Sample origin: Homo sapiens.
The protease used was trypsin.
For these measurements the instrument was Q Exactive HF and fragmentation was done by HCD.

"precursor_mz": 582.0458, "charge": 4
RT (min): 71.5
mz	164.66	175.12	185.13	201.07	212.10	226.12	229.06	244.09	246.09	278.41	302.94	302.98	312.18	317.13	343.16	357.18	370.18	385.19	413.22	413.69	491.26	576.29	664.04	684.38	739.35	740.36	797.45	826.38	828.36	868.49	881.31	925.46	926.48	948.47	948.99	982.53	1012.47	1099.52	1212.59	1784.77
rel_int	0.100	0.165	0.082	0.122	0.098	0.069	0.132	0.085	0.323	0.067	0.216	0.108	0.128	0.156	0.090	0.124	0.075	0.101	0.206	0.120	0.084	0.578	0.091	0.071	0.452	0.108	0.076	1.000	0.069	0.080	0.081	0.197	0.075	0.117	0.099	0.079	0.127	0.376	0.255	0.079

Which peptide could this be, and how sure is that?
MNALNEVNKVISSVSYYTHR [0.99]

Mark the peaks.
y1 175.12
int. AL 185.13
b2-NH3 229.06
int. NE 244.09
b2 246.09
y2 312.18
b3 317.13
int. NEV 343.16
int. LNE 357.18
y5++ 370.18
y3 413.22
y6++ 413.69
y4 576.29
y5 739.35
y6 826.38
y7 925.46
y16++ 948.47
y8 1012.47
y9 1099.52
y10 1212.59

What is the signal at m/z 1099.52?
mz=1099.52; ion=y9; description=the last 9 residues (SSVSYYTHR), charge 1+

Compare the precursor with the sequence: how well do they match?
Calc. m/z 582.0469, error -1.8 ppm.

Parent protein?
Ubiquitin carboxyl-terminal hydrolase 9X (USP9X, Q93008), residues 352 to 371.

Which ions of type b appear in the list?
b2 and b3.